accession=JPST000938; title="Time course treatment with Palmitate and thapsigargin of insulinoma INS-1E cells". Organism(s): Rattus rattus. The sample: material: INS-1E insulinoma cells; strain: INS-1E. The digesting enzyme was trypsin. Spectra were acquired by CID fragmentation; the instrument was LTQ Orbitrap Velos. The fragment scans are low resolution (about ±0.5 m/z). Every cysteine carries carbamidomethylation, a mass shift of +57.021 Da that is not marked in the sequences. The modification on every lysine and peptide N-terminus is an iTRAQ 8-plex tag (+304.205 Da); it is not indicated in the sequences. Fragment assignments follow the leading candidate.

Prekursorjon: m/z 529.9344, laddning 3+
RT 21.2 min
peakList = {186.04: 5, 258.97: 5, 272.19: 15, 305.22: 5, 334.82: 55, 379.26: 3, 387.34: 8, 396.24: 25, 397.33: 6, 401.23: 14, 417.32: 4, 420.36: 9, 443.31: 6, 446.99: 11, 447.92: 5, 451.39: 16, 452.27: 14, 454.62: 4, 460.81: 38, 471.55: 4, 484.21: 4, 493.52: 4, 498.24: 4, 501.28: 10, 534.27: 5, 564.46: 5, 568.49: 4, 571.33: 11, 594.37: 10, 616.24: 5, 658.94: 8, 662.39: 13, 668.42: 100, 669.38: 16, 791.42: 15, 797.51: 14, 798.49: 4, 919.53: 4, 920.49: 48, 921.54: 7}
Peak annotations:
272.19  y2
401.23  y3
571.33  y5
668.42  y6
334.82  y6++
797.51  y7
420.36  b1
534.27  b2
662.39  b3
791.42  b4
396.24  b4++
920.49  b5
460.81  b5++
594.37  b8++
658.94  b9++
669.38  y6 isotope
798.49  y7 isotope
921.54  b5 isotope
Proposed peptide: DNQEEPGLEPR
Certainty: secure, 99%
Error: -1.9 ppm
Matched intensity: 75%
Backbone bonds with an ion: 8 of 10
Neutral mass: 1586.781 Da
Order not shown by the fragments: G7-L8, P10-R11